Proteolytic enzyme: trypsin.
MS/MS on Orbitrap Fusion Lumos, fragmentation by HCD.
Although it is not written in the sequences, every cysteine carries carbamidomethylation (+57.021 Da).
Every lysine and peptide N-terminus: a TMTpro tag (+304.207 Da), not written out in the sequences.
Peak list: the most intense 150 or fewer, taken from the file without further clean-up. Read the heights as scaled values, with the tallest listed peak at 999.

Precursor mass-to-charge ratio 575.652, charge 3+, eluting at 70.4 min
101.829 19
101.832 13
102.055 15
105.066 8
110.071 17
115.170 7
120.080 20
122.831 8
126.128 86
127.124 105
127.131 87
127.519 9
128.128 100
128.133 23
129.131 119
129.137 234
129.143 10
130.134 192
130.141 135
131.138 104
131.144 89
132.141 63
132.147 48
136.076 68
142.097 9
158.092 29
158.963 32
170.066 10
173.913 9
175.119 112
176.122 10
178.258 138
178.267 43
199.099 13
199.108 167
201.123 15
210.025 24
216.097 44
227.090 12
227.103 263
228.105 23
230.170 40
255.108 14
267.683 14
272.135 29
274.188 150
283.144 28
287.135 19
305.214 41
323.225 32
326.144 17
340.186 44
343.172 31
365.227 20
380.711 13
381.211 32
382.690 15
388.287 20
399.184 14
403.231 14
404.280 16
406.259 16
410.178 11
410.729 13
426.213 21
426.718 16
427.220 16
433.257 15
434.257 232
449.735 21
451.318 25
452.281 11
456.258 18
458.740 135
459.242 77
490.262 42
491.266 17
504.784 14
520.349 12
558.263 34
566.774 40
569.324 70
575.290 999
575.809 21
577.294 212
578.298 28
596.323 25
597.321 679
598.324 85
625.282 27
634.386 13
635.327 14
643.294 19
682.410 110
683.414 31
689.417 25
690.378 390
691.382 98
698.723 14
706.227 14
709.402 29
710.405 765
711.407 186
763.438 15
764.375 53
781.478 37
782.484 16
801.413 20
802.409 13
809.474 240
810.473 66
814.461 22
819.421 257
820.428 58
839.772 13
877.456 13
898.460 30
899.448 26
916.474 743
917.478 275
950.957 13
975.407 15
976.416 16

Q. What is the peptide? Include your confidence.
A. EYLVPELSSEVR
Est. probability: 99%

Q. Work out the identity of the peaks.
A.
m/z 102.06: imm E
m/z 126.13: tag reporter
m/z 127.12: tag reporter
m/z 127.13: tag reporter
m/z 128.13: tag reporter
m/z 128.13: tag reporter
m/z 129.13: tag reporter
m/z 129.14: tag reporter
m/z 129.14: tag reporter
m/z 130.13: tag reporter
m/z 130.14: tag reporter
m/z 131.14: tag reporter
m/z 131.14: tag reporter
m/z 132.14: tag reporter
m/z 132.15: tag reporter
m/z 136.08: imm Y
m/z 158.09: y1-NH3
m/z 175.12: y1
m/z 176.12: y1 13C
m/z 199.11: PE-CO internal
m/z 201.12: LS internal
m/z 227.10: PE internal
m/z 228.11: PE internal 13C
m/z 274.19: y2
m/z 305.21: tag ion
m/z 340.19: PEL internal
m/z 403.23: y3
m/z 406.26: a1
m/z 427.22: PELS internal
m/z 434.26: b1
m/z 449.74: y8-H2O 2+
m/z 458.74: y8 2+
m/z 459.24: y8 2+ 13C
m/z 490.26: y4
m/z 491.27: y4 13C
m/z 569.32: a2
m/z 577.29: y5
m/z 578.30: y5 13C
m/z 597.32: b2
m/z 598.32: b2 13C
m/z 643.29: PELSSE internal
m/z 682.41: a3
m/z 683.41: a3 13C
m/z 690.38: y6
m/z 691.38: y6 13C
m/z 710.41: b3
m/z 711.41: b3 13C
m/z 781.48: a4
m/z 782.48: a4 13C
m/z 801.41: y7-H2O
m/z 802.41: y7-H2O 13C
m/z 809.47: b4
m/z 810.47: b4 13C
m/z 819.42: y7
m/z 820.43: y7 13C
m/z 898.46: y8-H2O
m/z 899.45: y8-NH3
m/z 916.47: y8
m/z 917.48: y8 13C

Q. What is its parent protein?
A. Glutamyl-tRNA(Gln) amidotransferase subunit A, mitochondrial (Qrsl1, Q9CZN8), residues 280 to 291.